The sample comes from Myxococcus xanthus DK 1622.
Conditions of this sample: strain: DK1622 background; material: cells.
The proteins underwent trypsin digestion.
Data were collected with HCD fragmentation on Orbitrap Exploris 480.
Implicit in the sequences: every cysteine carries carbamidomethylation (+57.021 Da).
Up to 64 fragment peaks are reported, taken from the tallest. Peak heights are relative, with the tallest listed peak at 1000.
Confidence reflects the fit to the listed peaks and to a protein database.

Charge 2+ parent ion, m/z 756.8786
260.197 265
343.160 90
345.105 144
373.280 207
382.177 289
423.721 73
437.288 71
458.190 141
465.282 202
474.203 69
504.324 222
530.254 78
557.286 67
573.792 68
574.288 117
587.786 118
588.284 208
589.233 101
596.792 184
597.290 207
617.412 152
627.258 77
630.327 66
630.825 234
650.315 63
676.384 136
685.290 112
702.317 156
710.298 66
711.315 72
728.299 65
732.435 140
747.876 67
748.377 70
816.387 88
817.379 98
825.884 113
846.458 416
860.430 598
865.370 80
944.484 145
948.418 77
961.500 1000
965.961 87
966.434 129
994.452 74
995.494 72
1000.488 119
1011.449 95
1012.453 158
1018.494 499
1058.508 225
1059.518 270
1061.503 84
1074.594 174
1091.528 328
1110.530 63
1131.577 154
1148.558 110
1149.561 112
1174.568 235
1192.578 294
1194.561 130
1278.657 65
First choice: SFFLGTPTAEVMGR (85%); or something else (15%)
Monoisotopic mass: 1511.7442 Da
Error: -1.1 ppm
Share of listed intensity explained: 21%
Bond coverage: 4 of 13
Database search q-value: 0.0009
Protein: 5'-nucleotidase family protein (MXAN_2470, Q1D9I3)
Neutral mass: 1511.743 Da
Specificity: one end was not made by the enzyme
Residues whose order the peaks leave open: S1-F2, G5-T6, P7-R14
Peak identities: 860.430: y8; 1018.494: y10; 382.177: b3; 630.825: y12-H2O++; 1131.577: y11; 1000.488: y10-H2O; 748.377: precursor-NH3++; 557.286: y11-H2O++; 747.876: precursor-H2O++; 1278.657: y12